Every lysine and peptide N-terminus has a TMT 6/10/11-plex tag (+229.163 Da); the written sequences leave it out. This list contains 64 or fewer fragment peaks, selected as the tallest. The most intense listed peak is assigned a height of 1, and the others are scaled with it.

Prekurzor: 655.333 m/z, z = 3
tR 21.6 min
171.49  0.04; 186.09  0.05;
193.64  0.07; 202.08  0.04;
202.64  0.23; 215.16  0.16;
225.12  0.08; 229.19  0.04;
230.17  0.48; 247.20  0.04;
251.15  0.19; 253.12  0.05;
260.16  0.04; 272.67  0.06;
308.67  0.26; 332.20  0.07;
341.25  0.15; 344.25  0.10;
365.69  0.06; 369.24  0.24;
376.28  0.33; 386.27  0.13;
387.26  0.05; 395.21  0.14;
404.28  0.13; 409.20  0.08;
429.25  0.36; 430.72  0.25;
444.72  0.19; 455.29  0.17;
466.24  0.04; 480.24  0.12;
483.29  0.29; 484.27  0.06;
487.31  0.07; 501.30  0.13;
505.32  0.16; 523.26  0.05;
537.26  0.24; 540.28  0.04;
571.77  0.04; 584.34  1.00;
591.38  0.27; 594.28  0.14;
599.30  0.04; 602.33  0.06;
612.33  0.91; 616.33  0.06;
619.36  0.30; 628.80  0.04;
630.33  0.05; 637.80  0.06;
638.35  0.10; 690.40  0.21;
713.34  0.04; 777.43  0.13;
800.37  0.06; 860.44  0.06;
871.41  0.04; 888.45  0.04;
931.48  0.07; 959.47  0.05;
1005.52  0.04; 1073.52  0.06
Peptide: RDDNSAANNSANEK
Confidence: high, 99%
Mods: only the fixed ones
Calculated mass: 1962.9761 Da
Intensity explained: 48%
Bonds covered: 13 of 13
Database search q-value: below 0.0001
Precursor neutral mass: 1962.977 Da
What each peak is:
186.09 AN internal
193.64 b1^2+
202.08 NS internal
230.17 cleaved tag
251.15 b2^2+
308.67 b3^2+
365.69 b4^2+
376.28 y1
386.27 b1
409.20 b5^2+
444.72 b6^2+
480.24 b7^2+
483.29 b2-H2O
484.27 b2-NH3
487.31 y2-H2O
501.30 b2
505.32 y2
537.26 b8^2+
594.28 b9^2+
599.30 b3-NH3
602.33 y3-NH3
616.33 b3
619.36 y3
628.80 b10-H2O^2+
637.80 b10^2+
690.40 y4
713.34 b4-NH3
777.43 y5
800.37 b5-NH3
860.44 a6
871.41 b6-NH3
888.45 b6
931.48 a7
959.47 b7
1005.52 y7
1073.52 b8

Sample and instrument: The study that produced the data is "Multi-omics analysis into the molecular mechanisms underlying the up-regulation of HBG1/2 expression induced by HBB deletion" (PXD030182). Species of origin: Homo sapiens. Sample conditions: strain: HUDEP2; material: cells; mixed conditions: wild type and HBB knockout. The sample was digested using trypsin. Peptides were fragmented with HCD and the spectra were recorded on LTQ Orbitrap.